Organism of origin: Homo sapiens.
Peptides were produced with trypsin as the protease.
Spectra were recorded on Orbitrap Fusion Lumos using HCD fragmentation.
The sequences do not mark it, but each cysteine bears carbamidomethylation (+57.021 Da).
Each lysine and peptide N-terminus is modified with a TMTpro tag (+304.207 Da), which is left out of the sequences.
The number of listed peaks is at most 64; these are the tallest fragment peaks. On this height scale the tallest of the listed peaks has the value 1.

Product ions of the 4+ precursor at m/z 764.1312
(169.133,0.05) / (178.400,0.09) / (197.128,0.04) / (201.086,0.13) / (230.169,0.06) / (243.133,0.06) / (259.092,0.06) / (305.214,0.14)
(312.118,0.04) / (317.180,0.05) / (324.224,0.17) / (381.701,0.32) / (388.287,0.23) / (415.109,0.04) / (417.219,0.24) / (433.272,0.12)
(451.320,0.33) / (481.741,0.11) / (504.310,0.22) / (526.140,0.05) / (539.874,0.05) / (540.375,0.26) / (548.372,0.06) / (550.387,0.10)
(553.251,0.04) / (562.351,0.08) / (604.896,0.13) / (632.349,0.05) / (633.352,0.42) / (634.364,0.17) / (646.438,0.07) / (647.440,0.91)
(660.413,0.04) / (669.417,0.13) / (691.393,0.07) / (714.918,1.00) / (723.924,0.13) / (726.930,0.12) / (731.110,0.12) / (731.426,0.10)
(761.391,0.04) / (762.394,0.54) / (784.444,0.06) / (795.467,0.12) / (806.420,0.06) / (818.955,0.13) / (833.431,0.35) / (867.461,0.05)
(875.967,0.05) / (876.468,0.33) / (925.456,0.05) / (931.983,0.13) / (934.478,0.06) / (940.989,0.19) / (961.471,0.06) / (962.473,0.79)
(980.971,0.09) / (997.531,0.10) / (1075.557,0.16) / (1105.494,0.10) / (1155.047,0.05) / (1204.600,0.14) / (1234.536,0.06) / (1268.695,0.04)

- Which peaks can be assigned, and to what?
  y1 +K at 451.320, y2 +V at 550.387, y3 +P at 647.440, y3++ at 324.224, y4++ +K at 540.375, y5++ +E at 604.896, y6++ +E at 669.417, y7++ +D at 726.930, y8++ +D at 784.444, y10++ +DS(ph) at 925.456, b2 +GA at 433.272, b3 +A at 504.310, b4 +E at 633.352, b5 +E at 762.394, b6 +A at 833.431, b7 +E at 962.473, b8 +L at 1075.557, b9 +E at 1204.600, y6-H2O++ at 660.413, y9-H3PO4++ at 818.955, y10-H3PO4++ at 876.468, y11-H3PO4++ at 940.989, y11-H2O++ at 980.971, y12-H3PO4++ at 997.531, b16-H3PO4++ at 1155.047, a7 at 934.478, int(PV-CO) at 169.133, int(PV) at 197.128, int(AE) at 201.086, int(EL) at 243.133, int(EE) at 259.092, int(EK) at 562.351, int(EEK) at 691.393, int(DEEK) at 806.420, intact tag at 305.214

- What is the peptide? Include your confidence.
  GAAEEAELEDS(ph)DDEEKPVK [very strong, 99%]

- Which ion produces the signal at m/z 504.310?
  Assignment for m/z 504.310: b3, i.e. the first 3 residues (GAA), charge 1+.

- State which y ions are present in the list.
  y1, y2, y3, y4, y5, y6, y7, y8 and y10.